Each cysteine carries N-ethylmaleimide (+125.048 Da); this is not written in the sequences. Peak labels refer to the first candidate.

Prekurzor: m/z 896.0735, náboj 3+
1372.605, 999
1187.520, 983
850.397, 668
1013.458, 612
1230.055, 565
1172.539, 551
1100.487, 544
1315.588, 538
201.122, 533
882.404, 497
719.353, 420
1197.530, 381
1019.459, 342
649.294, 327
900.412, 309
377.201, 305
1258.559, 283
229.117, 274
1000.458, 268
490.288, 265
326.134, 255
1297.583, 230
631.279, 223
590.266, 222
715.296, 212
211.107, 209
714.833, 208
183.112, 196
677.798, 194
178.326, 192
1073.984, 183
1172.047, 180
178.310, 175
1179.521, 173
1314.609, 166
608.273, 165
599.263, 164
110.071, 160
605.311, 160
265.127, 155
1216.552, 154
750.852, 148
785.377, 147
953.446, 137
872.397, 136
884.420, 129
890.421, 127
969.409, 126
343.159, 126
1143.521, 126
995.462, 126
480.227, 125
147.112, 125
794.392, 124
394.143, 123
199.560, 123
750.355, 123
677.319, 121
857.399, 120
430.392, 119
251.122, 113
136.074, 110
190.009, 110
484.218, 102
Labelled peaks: [(147.112, "y1"), (377.201, "y3"), (490.288, "y4"), (605.311, "y5"), (719.353, "y6"), (850.397, "y7"), (1013.458, "y8"), (1100.487, "y9"), (1187.520, "y10"), (1258.559, "y11"), (1315.588, "y12"), (1372.605, "y13"), (1019.459, "y20++"), (1172.047, "y23++"), (229.117, "b2"), (649.294, "b6"), (900.412, "b9"), (608.273, "b12++"), (1314.609, "b13"), (714.833, "b15++"), (750.355, "b16++"), (995.462, "y8-H2O"), (1297.583, "y12-H2O"), (677.798, "y13-H2O++"), (211.107, "b2-H2O"), (326.134, "b3-H2O"), (631.279, "b6-H2O"), (882.404, "b9-H2O"), (1197.530, "b12-H2O"), (599.263, "b12-H2O++"), (677.319, "b14-H2O++"), (201.122, "a2"), (343.159, "NDL internal"), (480.227, "PPGPM internal"), (110.071, "Imm-H"), (136.074, "Imm-Y"), (750.852, "b16++ 13C")]
Leading candidate: EVDPAHPPGPMSVGGASSYMNDLTEK [firm, 99%]
Molecular formula: C114H176N30O41S2
Matched intensity: 70%
Observed mass: 2685.199 Da

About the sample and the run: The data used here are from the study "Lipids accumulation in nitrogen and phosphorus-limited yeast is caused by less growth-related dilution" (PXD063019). The study covers Yarrowia lipolytica and Rhodotorula toruloides. Sample details: strain: IFO0880; material: cells; method: label-free data-dependent acquisition, Orbitrap Fusion Lumos. The digesting enzyme was trypsin. Dissociation method: HCD.